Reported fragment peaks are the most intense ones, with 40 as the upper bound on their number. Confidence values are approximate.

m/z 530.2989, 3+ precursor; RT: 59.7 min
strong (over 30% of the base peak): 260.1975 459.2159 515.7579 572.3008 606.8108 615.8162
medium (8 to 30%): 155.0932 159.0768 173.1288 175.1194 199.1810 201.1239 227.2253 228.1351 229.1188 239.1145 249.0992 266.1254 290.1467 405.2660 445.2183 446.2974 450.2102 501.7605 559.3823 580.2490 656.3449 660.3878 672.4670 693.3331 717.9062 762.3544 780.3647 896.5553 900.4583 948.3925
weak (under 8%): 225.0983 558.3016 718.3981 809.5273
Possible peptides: {"HQQEGLSHLISVIK": 0.99}
Mods: none
Elemental formula: C70H117N21O21
Intensity explained: 76%
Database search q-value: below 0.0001
Precursor neutral mass: 1587.875 Da
Residues the ladder does not order: H1-Q2, Q3-G5, I13-K14
Fragment ions: 173.1288 int. LS-28 | 201.1239 int. LS | 225.0983 int. SH | 249.0992 b2-17 | 260.1975 y2 | 266.1254 b2 | 405.2660 y7^2 | 446.2974 y4 | 450.2102 b8-18^2 | 459.2159 b8^2 | 515.7579 b9^2 | 559.3823 y5 | 572.3008 b10^2 | 580.2490 b5 | 606.8108 b11-18^2 | 615.8162 b11^2 | 656.3449 b12-18^2 | 672.4670 y6 | 693.3331 b6 | 717.9062 y13-17^2 | 762.3544 b7-18 | 780.3647 b7 | 809.5273 y7 | 896.5553 y8

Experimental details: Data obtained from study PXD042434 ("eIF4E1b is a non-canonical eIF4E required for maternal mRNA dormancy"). Taxon: Danio rerio. Digestion of the proteins employed trypsin. How were the ions fragmented? By HCD.